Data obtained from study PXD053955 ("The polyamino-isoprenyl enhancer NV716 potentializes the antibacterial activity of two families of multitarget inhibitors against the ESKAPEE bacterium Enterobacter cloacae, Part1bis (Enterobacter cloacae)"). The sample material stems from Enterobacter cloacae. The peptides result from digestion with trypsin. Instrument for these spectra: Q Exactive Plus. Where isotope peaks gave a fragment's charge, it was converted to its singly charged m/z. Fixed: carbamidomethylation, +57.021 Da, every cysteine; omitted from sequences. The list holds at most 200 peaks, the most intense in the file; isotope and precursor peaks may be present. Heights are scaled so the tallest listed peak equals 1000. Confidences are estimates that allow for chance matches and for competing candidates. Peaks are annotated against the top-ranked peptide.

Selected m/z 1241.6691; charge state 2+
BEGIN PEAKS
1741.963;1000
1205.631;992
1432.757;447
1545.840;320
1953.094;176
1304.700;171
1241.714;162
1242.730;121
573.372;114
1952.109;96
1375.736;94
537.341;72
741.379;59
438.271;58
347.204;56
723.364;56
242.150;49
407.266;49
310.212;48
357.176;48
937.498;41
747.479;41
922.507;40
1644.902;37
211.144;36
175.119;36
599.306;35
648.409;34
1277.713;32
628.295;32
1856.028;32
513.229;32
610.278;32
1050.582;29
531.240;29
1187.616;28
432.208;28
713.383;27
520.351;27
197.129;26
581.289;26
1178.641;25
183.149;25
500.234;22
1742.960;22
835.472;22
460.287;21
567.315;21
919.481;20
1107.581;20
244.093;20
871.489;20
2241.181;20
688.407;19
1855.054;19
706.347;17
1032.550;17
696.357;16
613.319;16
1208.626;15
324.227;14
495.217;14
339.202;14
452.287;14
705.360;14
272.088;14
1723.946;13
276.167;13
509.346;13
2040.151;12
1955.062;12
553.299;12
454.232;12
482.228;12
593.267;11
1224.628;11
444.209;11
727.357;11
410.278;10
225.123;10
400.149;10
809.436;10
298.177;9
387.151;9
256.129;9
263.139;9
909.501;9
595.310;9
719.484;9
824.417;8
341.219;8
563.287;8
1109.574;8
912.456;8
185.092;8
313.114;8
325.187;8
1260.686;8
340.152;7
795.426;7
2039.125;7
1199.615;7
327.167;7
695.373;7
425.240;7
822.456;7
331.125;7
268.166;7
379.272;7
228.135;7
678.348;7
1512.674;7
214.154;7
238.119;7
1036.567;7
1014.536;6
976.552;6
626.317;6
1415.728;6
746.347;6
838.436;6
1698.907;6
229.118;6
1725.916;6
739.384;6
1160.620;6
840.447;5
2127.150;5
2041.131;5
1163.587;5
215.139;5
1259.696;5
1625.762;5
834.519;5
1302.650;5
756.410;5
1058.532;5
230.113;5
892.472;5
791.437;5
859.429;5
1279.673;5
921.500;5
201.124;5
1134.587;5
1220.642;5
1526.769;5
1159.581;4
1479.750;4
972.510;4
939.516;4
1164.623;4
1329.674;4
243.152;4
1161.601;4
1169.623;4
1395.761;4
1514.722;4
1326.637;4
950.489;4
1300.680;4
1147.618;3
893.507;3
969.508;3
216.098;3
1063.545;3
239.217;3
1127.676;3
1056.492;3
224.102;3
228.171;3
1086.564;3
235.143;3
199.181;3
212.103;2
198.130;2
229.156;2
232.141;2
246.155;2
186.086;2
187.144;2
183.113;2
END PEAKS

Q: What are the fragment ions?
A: y1+ at 175.119; internal PL-CO at 183.149; internal SP at 185.092; internal PV at 197.129; internal PV M+1 at 198.130; internal DL-CO at 201.124; internal PL at 211.144; a2+ at 214.154; internal QD-CO at 216.098; b2-NH3+ at 225.123; internal GAV at 228.135; internal DL at 229.118; b2+ at 242.150; b2+ M+1 at 243.152; internal QD at 244.093; internal AVP at 268.166; y2+ at 276.167; internal SPL at 298.177; internal LPV at 310.212; internal QDS-H2O at 313.114; internal GAVP at 325.187; internal QDS at 331.125; b3-NH3+ at 340.152; internal VLGA at 341.219; y3+ at 347.204; b3+ at 357.176; internal DSSP at 387.151; internal PLPV at 407.266; internal PVLGA at 438.271; b4+ at 444.209; y4+ at 460.287; b5-H2O+ at 513.229; internal PLPVL at 520.351; b5+ at 531.240; internal PVLGAV at 537.341; y5+ at 573.372; b6-H2O+ at 610.278; b6+ at 628.295; a7+ at 713.383; b7-H2O+ at 723.364; b7+ at 741.379; internal PWSFDL at 746.347; y7+ at 835.472; b8+ at 838.436; y16++ at 871.489; a9+ at 909.501; b9-H2O+ at 919.481; y8+ at 922.507; b9+ at 937.498; y18++ at 976.552; b10+ at 1050.582; b12-H2O+ at 1160.620; b12+ at 1178.641; y10-H2O+ at 1187.616; y10+ at 1205.631; b13-H2O+ at 1259.696; b13-NH3+ at 1260.686; b13+ at 1277.713; y11+ at 1304.700; y12+ at 1375.736; y13-NH3+ at 1415.728; y13+ at 1432.757; y14+ at 1545.840; y15+ at 1644.902; y16-H2O+ at 1723.946; y16+ at 1741.963; y16+ M+1 at 1742.960; y17+ at 1855.054; y18+ at 1952.109; y19+ at 2039.125; y21+ at 2241.181

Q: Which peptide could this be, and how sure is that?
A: LQDSSPLPVLGAVPWSFDLIATR
Estimated probability: 0.99

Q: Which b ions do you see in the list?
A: b2, b3, b4, b5, b6, b7, b8, b9, b10, b12 and b13.

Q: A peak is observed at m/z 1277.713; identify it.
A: You are looking at b13+ at m/z 1277.713, which corresponds to the first 13 residues (LQDSSPLPVLGAV), charge 1+.